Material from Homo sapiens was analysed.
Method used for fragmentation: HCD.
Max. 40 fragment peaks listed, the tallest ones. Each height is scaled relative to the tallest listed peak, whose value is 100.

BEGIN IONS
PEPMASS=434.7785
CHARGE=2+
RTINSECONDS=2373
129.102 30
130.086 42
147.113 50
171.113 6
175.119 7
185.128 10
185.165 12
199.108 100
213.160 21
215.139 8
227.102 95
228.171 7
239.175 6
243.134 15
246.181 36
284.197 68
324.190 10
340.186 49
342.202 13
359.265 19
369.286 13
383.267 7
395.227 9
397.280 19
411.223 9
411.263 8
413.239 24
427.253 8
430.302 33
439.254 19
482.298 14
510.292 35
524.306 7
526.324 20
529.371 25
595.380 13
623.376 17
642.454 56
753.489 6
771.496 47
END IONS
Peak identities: y1 147.113; y2 246.181; y3 359.265; y4 430.302; y5 529.371; y6 642.454; y7 771.496; b2 227.102; b3 340.186; b4 439.254; b5 510.292; b6 623.376; y1-18 129.102; y1-17 130.086; y2-18 228.171; y7-18 753.489; a2 199.108; a4 411.263; a5 482.298; a6 595.380; int(VA) 171.113; int(AL) 185.128; int(LV-28) 185.165; int(LV) 213.160; int(EL-28) 215.139; int(EL) 243.134; int(LVA) 284.197; int(ELV-18) 324.190; int(ELV) 342.202; int(VALV) 383.267; int(LVAL) 397.280; int(ELVA) 413.239
Rank 1: PELVALVK - 99%
Chemical formula: C41H73N9O11 | Calculated monoisotopic mass: 867.5430 Da | Intensity explained: 92% | Protein match: Geranylgeranyl pyrophosphate synthase (GGPS1, O95749) | Order taken from the database: none